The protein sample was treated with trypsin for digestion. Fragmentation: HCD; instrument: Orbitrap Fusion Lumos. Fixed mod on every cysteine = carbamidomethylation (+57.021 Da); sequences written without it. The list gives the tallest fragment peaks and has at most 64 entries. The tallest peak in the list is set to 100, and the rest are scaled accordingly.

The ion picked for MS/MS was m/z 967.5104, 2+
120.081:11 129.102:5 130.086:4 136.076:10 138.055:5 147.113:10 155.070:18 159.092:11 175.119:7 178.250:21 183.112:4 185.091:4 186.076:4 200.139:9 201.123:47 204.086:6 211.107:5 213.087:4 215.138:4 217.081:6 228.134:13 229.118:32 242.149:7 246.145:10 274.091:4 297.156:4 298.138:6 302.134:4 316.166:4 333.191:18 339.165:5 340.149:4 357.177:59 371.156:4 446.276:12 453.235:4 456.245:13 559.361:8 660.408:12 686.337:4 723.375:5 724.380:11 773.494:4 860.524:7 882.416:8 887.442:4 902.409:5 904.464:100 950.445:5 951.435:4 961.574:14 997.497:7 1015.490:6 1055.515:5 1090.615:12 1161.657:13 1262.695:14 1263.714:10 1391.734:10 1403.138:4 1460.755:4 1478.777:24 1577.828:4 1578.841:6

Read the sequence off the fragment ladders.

Precursor: m/z 967.5104; charge: 2+; neutral mass: 1933.006 Da.

The y series is read from the C-terminus and starts from water plus a proton (19.018):
y1 147.113: +128.095 = K
y2 333.191: +186.078 = W
y3 446.276: +113.085 = L/I
y4 559.361: +113.085 = L/I
y5 660.408: +101.047 = T
y6 773.494: +113.086 = L/I
y7 860.524: +87.030 = S
y8 961.574: +101.050 = T
y9 1090.615: +129.041 = E
y10 1161.657: +71.042 = A
y11 1262.695: +101.038 = T
y12 1391.734: +129.039 = E
y13 1478.777: +87.043 = S
y14 1577.828: +99.051 = V
The gap from the last y ion to the whole peptide (MH+) is 356.19, which corresponds to an unresolved gap

Start at 1.007 (a proton) and follow the b series from the N-terminus:
b2 229.118: +228.111 = perhaps D + L/I, or E + V, or M + P (order unknown)
b3 357.177: +128.059 = Q
b4 456.245: +99.068 = V

So far the sequence reads <gap 228.111>QVSETAETSLTLLWK, with masses in place of the unread parts. Mass does not tell L from I, so L stands for either.

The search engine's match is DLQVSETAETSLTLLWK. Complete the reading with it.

DL accounts for the 228.111 gap (calc. 228.111).
The peptide's calculated mass is 1933.004 Da.

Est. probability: 99%
Interpreted peaks: 129.102 y1-H2O | 130.086 y1-NH3 | 147.113 y1 | 159.092 imm W | 200.139 internal QV-CO | 201.123 a2 | 211.107 b2-H2O | 215.138 internal LT | 217.081 internal SE | 228.134 internal QV | 229.118 b2 | 242.149 internal LQ | 302.134 internal ETA | 316.166 y2-NH3 | 333.191 y2 | 339.165 b3-H2O | 340.149 b3-NH3 | 357.177 b3 | 446.276 y3 | 456.245 b4 | 559.361 y4 | 660.408 y5 | 773.494 y6 | 860.524 y7 | 961.574 y8 | 1090.615 y9 | 1161.657 y10 | 1262.695 y11 | 1391.734 y12 | 1460.755 y13-H2O | 1478.777 y13 | 1577.828 y14 | 1578.841 y14 M+1